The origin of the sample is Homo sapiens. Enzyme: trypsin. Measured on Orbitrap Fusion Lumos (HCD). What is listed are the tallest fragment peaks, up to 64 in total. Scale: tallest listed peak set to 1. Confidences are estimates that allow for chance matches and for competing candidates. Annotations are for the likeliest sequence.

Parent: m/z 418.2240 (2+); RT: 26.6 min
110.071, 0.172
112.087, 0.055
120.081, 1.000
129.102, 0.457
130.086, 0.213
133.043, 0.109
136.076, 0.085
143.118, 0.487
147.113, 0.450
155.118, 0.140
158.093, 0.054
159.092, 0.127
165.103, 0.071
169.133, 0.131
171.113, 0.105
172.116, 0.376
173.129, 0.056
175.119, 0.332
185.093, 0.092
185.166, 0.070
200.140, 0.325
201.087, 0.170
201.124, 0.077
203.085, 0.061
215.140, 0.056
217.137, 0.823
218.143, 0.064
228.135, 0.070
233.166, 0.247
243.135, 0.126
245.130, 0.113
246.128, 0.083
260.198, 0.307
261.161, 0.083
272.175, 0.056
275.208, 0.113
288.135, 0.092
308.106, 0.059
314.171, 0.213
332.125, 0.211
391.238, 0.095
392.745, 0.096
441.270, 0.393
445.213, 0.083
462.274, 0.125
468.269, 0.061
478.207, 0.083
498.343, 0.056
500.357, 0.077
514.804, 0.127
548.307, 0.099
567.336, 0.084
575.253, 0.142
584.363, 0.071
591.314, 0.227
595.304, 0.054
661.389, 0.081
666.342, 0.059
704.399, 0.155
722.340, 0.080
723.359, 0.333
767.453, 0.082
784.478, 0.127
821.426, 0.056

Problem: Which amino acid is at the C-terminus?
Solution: Lysine (K)

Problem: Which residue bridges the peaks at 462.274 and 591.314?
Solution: Gap: 129.040 | Match: glutamate (E) | Residue mass: 129.043

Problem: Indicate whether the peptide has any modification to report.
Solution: Negative.

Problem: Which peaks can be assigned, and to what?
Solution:
| m/z | ion |
|---|---|
| 129.10 | y1-H2O |
| 130.09 | y1-NH3 |
| 147.11 | y1 |
| 217.14 | a2 |
| 218.14 | a2 isotope |
| 245.13 | b2 |
| 260.20 | y2 |
| 314.17 | LEA internal |
| 332.13 | EAM internal |
| 391.24 | y3 |
| 445.21 | b4 |
| 462.27 | y4 |
| 591.31 | y5 |
| 704.40 | y6 |

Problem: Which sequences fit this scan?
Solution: {"MLEAMIK": "very high, 99%"}

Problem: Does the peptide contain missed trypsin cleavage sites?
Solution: It has none.

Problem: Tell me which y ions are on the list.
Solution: y1, y2, y3, y4, y5 and y6.

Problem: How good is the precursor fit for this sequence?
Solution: Referenced to the computed m/z of 418.2244, the error is -1.1 ppm.